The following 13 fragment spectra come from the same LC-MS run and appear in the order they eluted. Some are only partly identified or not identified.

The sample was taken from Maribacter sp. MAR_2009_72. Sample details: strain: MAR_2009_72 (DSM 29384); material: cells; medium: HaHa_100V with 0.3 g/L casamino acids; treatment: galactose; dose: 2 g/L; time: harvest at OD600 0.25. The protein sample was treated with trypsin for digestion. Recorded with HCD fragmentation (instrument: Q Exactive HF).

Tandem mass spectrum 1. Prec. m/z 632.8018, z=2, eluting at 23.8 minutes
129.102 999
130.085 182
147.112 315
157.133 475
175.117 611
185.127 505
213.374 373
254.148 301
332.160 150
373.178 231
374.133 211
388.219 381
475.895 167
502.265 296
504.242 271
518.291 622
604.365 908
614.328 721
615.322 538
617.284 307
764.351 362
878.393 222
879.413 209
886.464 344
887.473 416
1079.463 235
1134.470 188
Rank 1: IANSNFDNPGSK at M+1
Probability: 99%
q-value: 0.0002
Order taken from the database: I1-A2, N3-S4, D7-N8, P9-S11
Fragment ions: 147.11 y1 +K, 388.22 y4 +PGS, 617.28 y6 +DN, 764.35 y7 +F, 878.39 y8 +N, 1079.46 y10 +NS, 185.13 b2 +IA, 129.10 y1-H2O, 130.09 y1-NH3, 157.13 a2

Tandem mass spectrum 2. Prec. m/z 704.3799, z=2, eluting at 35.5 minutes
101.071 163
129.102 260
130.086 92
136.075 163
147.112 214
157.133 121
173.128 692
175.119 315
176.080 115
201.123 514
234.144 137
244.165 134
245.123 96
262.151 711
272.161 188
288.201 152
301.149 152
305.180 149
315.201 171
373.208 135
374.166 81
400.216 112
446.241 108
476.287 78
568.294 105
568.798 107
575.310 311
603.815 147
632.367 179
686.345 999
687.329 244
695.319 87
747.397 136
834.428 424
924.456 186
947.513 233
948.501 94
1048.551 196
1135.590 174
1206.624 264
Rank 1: SIASTISDSKELR at M+1
Probability: 99%
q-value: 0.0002
Order taken from the database: S1-I2, S9-E11
Fragment ions: 175.12 y1 +R, 288.20 y2 +L, 632.37 y5 +SKE, 747.40 y6 +D, 834.43 y7 +S, 947.51 y8 +I, 1048.55 y9 +T, 1135.59 y10 +S, 568.29 y10(2+), 1206.62 y11 +A, 603.82 y11(2+), 201.12 b2 +SI, 272.16 b3 +A, 400.22 y3-NH3, 173.13 a2, 244.17 a3, 373.21 internal IAST, 568.80 y10(2+) M+1

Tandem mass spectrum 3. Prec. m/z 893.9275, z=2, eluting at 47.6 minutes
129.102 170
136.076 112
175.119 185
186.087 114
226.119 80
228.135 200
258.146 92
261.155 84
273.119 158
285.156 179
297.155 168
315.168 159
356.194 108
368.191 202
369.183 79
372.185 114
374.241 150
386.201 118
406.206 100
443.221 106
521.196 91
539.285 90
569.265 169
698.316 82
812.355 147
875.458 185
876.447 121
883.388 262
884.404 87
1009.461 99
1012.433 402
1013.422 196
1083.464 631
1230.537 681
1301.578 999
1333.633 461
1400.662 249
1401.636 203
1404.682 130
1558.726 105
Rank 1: LNSAVAFAEANEYSGSR at M+1
Probability: 99%
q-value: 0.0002
Order taken from the database: L1-N2, S14-S16
Fragment ions: 175.12 y1 +R, 406.21 y4 +SGS, 569.27 y5 +Y, 698.32 y6 +E, 812.36 y7 +N, 883.39 y8 +A, 1012.43 y9 +E, 1083.46 y10 +A, 1230.54 y11 +F, 1301.58 y12 +A, 1400.66 y13 +V, 1558.73 y15 +SA, 228.14 b2 +LN, 315.17 b3 +S, 386.20 b4 +A, 297.16 b3-H2O, 368.19 b4-H2O, 369.18 b4-NH3, 539.29 b6-NH3, 884.40 precursor-H2O(2+), 186.09 internal AN, 258.15 internal SAV, 273.12 internal NSA, 372.19 internal NSAV, 136.08 imm(Y)

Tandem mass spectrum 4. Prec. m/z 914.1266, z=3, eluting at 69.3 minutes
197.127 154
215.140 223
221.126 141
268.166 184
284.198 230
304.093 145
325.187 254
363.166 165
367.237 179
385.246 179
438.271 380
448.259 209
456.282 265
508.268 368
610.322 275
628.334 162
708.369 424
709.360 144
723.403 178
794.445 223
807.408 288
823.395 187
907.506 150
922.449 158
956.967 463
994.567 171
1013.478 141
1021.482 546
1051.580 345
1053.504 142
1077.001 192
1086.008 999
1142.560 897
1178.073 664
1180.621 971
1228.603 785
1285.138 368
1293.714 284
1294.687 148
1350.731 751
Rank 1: AVITALEESPDRIQYMVDEFKER at M+1
Probability: 99%
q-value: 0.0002
Order taken from the database: A1-V2, S9-D11, R12-Y15, M16-V17, E19-R23
Fragment ions: 708.37 y5, 823.40 y6 +D, 1053.50 y8 +MV, 807.41 y12(2+), 956.97 y15(2+) +SPD, 1021.48 y16(2+) +E, 1086.01 y17(2+) +E, 1142.56 y18(2+) +L, 1178.07 y19(2+) +A, 1228.60 y20(2+) +T, 1285.14 y21(2+) +I, 284.20 b3 +AVI, 385.25 b4 +T, 456.28 b5 +A, 1077.00 y17-H2O(2+), 367.24 b4-H2O, 438.27 b5-H2O, 197.13 internal IT-H2O, 215.14 internal IT

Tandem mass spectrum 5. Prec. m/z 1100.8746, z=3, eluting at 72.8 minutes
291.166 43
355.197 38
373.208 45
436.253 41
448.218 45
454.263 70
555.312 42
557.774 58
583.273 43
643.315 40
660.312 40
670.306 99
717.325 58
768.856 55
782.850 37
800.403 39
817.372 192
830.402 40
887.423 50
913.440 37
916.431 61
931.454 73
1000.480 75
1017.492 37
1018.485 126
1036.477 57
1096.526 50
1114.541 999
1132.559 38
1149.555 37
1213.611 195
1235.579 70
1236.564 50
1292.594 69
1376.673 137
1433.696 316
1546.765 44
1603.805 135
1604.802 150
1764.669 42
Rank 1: TIGTVTSGTMSPSMGTGIGLGYVLTVFSEYGSK at M+2
Probability: 90%
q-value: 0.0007
Order taken from the database: T1-T4, V5-L24, E29-Y30, G31-K33
Fragment ions: 291.17 y3 +GSK, 583.27 y5 +EY, 670.31 y6 +S, 817.37 y7 +F, 916.43 y8 +V, 1017.49 y9 +T, 373.21 b4, 355.20 b4-H2O, 454.26 b5-H2O, 555.31 b6-H2O, 800.40 b9-H2O, 931.45 b10-H2O, 1018.49 b11-H2O

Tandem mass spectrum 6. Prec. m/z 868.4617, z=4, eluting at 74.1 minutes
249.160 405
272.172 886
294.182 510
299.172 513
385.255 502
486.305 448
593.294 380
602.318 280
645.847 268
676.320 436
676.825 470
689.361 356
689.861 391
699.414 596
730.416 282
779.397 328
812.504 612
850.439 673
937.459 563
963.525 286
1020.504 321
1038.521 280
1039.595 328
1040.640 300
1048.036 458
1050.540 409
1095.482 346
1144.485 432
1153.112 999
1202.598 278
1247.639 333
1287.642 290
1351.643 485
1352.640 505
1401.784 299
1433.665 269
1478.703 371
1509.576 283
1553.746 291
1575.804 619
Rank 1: TVSSNLLEHSPNVIIIVVSNPMDTM(ox)TYLVHK at M+3
Probability: 30%
Not ruled out: TVSSNLLEHSPNVIIIVVSNPM(ox)DTMTYLVHK at M+3 [15%]
Fragment ions (top candidate): 1351.64 y11, 676.32 y11(2+), 602.32 b6, 689.86 b13(2+), 1287.64 y11-CH4SO, 1050.54 b10-H2O, 676.83 y11(2+) M+1, 1352.64 y11 M+1

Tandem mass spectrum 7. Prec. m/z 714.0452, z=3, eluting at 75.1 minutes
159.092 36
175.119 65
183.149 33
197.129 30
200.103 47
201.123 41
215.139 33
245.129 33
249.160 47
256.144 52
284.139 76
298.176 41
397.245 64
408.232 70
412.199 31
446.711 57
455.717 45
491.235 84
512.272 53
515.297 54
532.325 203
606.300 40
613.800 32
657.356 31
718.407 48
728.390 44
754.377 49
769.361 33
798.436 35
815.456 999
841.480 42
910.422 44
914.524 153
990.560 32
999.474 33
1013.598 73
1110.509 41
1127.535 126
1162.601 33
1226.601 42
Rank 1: PSLVDNQSSAQVVPWPFIR
Probability: 99%
Error: +1.2 ppm
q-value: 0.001
Order taken from the database: P1-L3, N6-Q7, S8-A10, P16-I18
Fragment ions: 175.12 y1 +R, 532.33 y4 +PFI, 718.41 y5 +W, 815.46 y6 +P, 408.23 y6(2+), 914.52 y7 +V, 1013.60 y8 +V, 298.18 b3 +PSL, 397.25 b4 +V, 512.27 b5 +D, 754.38 b7 +NQ, 999.47 b10 +SSA, 1127.54 b11 +Q, 1226.60 b12 +V, 515.30 y4-NH3, 798.44 y6-NH3, 910.42 b9-H2O, 1110.51 b11-NH3, 197.13 internal VP, 200.10 internal AQ, 201.12 internal SL, 245.13 internal PF, 256.14 internal PW-CO, 284.14 internal PW, 159.09 imm(W)

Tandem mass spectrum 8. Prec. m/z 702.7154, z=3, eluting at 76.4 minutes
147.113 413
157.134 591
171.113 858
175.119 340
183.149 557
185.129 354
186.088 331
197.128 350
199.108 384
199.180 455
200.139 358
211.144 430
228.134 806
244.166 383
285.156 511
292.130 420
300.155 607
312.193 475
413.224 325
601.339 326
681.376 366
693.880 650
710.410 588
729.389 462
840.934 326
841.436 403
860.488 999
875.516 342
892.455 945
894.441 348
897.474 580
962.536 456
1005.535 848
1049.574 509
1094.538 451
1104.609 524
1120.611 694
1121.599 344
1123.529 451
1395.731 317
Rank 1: TPIIDAVYQVLYENKNPK at M+1
Probability: 99%
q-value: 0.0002
Order taken from the database: T1-P2, D5-V7, Y8-Q9, E13-N16
Fragment ions: 147.11 y1 +K, 244.17 y2 +P, 729.39 y6, 892.46 y7 +Y, 1005.54 y8 +L, 1104.61 y9 +V, 1395.73 y11 +YQ, 840.93 y14(2+) +DAV, 897.47 y15(2+) +I, 199.11 b2 +TP, 312.19 b3 +I, 710.41 b7, 171.11 a2, 300.16 internal IDA, 841.44 y14(2+) M+1

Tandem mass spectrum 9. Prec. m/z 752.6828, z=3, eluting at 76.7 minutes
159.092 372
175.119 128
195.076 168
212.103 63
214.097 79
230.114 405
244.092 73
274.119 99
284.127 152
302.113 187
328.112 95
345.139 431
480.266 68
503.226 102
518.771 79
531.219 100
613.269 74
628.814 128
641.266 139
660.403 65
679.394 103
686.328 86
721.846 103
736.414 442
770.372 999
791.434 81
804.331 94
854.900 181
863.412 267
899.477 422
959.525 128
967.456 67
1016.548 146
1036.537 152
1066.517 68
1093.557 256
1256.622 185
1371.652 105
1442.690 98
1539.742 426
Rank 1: no reliable match

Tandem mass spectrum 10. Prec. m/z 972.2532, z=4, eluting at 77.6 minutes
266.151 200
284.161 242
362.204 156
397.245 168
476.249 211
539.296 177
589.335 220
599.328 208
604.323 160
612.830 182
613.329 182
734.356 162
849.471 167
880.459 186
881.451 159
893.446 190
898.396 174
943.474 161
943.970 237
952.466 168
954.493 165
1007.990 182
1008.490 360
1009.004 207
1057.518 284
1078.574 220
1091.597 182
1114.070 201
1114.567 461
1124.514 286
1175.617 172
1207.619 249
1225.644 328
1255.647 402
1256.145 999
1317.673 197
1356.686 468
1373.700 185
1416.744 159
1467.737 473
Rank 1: QAGFIVLHQTFMPSVLVETGFLTNKDEGAYLNSQK at M+3
Probability: 85%
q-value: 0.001
Order taken from the database: Q1-M12, P13-V15, T19-G20, F21-L22, T23-K25, D26-E27, G28-Y30, S33-K35
Fragment ions: 362.20 y3 +SQK, 476.25 y4 +N, 589.34 y5 +L, 880.46 y8 +GAY, 1124.51 y10 +DE, 734.36 y13(2+) +TNK, 943.47 y17(2+), 1007.99 y18(2+) +E, 1057.52 y19(2+) +V, 1114.07 y20(2+) +L, 1255.65 y23(2+) +PSV, 1373.70 b12, 1078.57 b20(2+), 599.33 b6-NH3, 849.47 b8-NH3, 539.30 b10-H2O(2+), 1225.64 b11-NH3, 612.83 b11-H2O(2+), 613.33 b11-NH3(2+), 1356.69 b12-NH3, 266.15 internal PSV-H2O, 284.16 internal PSV, 397.25 internal PSVL, 943.97 y17(2+) M+1, 1008.49 y18(2+) M+1, 1114.57 y20(2+) M+1, 1256.15 y23(2+) M+1

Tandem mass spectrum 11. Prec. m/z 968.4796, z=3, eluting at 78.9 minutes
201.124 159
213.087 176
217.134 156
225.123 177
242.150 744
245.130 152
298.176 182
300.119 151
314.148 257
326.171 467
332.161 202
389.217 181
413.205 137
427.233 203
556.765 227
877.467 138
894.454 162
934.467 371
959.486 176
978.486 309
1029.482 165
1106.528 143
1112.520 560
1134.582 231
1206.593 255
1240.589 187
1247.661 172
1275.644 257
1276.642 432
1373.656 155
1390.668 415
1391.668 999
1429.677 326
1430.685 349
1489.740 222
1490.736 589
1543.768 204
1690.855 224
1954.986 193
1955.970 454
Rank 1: IQFTPDLMPSDIIGTEILEEDHTTGK at M+3
Probability: 60%
Fragment ions: 1029.48 y9, 1429.68 y13, 242.15 b2 +IQ, 389.22 b3 +F, 225.12 b2-NH3, 1430.69 y13 M+1

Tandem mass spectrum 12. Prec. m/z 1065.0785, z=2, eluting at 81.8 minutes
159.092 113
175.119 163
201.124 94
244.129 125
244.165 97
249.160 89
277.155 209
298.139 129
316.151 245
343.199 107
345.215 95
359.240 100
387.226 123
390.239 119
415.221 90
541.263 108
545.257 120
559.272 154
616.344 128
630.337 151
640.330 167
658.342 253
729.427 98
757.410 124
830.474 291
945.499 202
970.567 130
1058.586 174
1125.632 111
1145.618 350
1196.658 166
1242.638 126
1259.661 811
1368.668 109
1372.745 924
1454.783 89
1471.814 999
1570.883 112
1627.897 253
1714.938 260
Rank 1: IYLLSAVLEQDLDFYTPK at M+1
Probability: 55%
Fragment ions: 244.17 y2 +PK, 345.22 y3 +T, 1368.67 y11, 277.16 b2 +IY, 390.24 b3 +L, 249.16 a2

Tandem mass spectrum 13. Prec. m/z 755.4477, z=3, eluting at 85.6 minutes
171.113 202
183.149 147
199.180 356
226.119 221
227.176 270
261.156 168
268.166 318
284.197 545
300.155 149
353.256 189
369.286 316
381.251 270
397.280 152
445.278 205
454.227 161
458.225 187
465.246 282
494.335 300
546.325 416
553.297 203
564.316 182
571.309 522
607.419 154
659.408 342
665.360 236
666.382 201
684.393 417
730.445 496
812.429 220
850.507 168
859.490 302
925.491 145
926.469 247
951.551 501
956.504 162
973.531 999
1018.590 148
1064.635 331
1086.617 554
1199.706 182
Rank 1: LGIDTAIPLGLLINEALTNALK at M+1
Probability: 99%
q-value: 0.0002
Order taken from the database: L1-G2, D4-A6, P8-G10, N19-K22
Fragment ions: 445.28 y4, 546.33 y5 +T, 659.41 y6 +L, 730.45 y7 +A, 859.49 y8 +E, 973.53 y9 +N, 1086.62 y10 +I, 1199.71 y11 +L, 171.11 b2 +LG, 284.20 b3 +I, 571.31 b6 +DTA, 684.39 b7 +I, 951.55 b10 +PLG, 1064.64 b11 +L, 956.50 y9-NH3, 553.30 b6-H2O, 666.38 b7-H2O, 199.18 internal LL-CO, 227.18 internal LL, 268.17 internal PLG, 381.25 internal IPLG, 397.28 internal LGLL, 494.34 internal PLGLL, 607.42 internal PLGLLI